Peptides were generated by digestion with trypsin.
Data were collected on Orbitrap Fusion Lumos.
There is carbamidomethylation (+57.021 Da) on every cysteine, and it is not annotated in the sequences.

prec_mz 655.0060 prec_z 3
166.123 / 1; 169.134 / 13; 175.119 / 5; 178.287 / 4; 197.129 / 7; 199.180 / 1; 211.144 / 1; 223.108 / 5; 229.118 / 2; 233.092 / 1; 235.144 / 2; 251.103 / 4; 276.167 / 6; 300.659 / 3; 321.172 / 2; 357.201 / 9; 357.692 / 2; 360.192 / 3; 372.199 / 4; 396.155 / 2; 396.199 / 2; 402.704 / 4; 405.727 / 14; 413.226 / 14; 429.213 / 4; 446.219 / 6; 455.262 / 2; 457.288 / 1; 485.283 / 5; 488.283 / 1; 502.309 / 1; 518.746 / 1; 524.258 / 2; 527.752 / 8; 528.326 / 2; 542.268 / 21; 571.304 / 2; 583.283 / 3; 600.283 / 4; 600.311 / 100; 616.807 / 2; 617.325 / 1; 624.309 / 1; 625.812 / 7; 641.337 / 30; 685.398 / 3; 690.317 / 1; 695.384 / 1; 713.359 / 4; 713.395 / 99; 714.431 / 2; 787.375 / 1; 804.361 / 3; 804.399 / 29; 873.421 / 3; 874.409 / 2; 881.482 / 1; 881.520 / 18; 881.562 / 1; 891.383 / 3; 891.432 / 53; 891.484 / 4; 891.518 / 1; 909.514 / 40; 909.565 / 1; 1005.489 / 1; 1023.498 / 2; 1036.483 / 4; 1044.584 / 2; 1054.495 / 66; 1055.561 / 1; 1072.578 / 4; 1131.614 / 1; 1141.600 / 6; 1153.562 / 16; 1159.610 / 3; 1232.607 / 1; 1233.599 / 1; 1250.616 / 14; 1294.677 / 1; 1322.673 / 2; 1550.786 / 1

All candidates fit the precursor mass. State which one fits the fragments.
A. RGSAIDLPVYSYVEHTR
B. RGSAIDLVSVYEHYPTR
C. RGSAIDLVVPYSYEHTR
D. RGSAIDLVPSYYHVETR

RGSAIDLPVYSYVEHTR, listed as A. Ion matches (b and y): 28 for A, 10 for B, 13 for C and 20 for D.

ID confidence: 0.99
Ions assigned: y1+ at 175.119, y2+ at 276.167, y3+ at 413.226, y4+ at 542.268, y5+ at 641.337, y5++ at 321.172, y6+ at 804.399, y6++ at 402.704, y7+ at 891.432, y7++ at 446.219, y8+ at 1054.495, y8++ at 527.752, y9+ at 1153.562, y10+ at 1250.616, y10++ at 625.812, b4+ at 372.199, b5+ at 485.283, b6+ at 600.311, b6++ at 300.659, b7+ at 713.395, b7++ at 357.201, b8++ at 405.727, b9+ at 909.514, b9++ at 455.262, b10+ at 1072.578, b11+ at 1159.610, b12+ at 1322.673, b14+ at 1550.786, y3-NH3+ at 396.199, y4-H2O+ at 524.258, y5-NH3+ at 624.309, y6-NH3+ at 787.375, y7-H2O+ at 873.421, y7-NH3+ at 874.409, y8-H2O+ at 1036.483, y8-H2O++ at 518.746, y10-H2O+ at 1232.607, y10-NH3+ at 1233.599, y10-H2O++ at 616.807, b6-NH3+ at 583.283, b7-H2O+ at 695.384, b10-NH3+ at 1055.561, b11-H2O+ at 1141.600, b11-H2O++ at 571.304, a5+ at 457.288, a7+ at 685.398, a9+ at 881.520, a10+ at 1044.584, a11+ at 1131.614, a12+ at 1294.677, int(PV-CO) at 169.134, int(PV) at 197.129, int(LP) at 211.144, int(YS-CO) at 223.108, int(ID) at 229.118, int(YS-H2O) at 233.092, int(YS) at 251.103, int(PVY) at 360.192